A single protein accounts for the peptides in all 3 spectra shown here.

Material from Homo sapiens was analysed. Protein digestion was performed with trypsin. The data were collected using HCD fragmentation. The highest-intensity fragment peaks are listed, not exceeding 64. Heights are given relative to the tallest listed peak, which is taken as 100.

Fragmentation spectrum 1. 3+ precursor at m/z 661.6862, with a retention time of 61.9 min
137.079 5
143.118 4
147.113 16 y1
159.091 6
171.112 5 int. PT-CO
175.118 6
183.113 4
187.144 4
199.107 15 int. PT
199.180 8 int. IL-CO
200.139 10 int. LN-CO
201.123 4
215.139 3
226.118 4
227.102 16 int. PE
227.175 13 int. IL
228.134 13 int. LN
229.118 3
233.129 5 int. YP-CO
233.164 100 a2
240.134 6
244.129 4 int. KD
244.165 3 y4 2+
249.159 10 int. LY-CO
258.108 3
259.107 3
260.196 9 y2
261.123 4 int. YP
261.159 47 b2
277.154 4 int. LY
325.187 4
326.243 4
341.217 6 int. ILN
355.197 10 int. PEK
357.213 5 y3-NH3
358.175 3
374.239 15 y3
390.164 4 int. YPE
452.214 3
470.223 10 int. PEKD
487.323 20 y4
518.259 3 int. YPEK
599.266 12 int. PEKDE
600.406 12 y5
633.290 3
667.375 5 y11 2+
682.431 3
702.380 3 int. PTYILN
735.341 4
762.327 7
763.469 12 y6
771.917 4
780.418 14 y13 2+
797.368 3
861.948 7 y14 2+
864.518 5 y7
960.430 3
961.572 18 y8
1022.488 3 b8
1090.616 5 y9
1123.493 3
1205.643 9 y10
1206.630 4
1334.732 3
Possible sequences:
1) FLYPEKDEPTYILNIK: 99%

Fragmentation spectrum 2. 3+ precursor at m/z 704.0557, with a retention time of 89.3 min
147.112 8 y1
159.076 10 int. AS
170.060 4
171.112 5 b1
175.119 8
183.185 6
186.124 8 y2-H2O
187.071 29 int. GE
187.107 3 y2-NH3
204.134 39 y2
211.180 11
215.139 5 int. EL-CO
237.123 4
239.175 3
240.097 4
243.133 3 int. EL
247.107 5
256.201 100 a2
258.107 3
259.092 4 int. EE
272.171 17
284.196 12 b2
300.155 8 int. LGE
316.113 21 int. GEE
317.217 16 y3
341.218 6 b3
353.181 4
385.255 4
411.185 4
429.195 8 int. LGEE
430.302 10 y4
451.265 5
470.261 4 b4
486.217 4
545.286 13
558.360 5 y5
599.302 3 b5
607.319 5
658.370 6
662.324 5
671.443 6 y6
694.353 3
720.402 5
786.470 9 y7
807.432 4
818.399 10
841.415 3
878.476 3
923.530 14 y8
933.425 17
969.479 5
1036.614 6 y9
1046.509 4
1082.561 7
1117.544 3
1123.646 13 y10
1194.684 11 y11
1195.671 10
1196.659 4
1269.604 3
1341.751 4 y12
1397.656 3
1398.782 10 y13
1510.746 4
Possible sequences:
1) (+57.02)-ILGEELGFASLHDLQLLGK: 90%

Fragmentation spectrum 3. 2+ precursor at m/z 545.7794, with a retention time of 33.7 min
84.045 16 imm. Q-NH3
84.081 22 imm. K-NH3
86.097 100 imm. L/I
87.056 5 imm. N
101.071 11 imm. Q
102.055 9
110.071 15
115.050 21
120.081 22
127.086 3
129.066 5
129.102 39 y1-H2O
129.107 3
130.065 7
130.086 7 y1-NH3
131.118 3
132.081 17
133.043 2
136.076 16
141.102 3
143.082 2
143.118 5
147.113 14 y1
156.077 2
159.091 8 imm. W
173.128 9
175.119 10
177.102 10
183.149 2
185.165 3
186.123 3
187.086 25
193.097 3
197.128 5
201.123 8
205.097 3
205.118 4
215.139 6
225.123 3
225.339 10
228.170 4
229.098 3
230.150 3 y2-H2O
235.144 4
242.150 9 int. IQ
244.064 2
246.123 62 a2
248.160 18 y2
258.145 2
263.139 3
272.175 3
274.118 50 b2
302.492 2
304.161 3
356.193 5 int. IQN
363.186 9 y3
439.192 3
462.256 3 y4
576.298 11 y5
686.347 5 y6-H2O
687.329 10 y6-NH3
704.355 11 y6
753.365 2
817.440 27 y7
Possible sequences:
1) SWIQNVDTK: 99%

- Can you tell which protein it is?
  Apolipoprotein B-100 (APOB, P04114).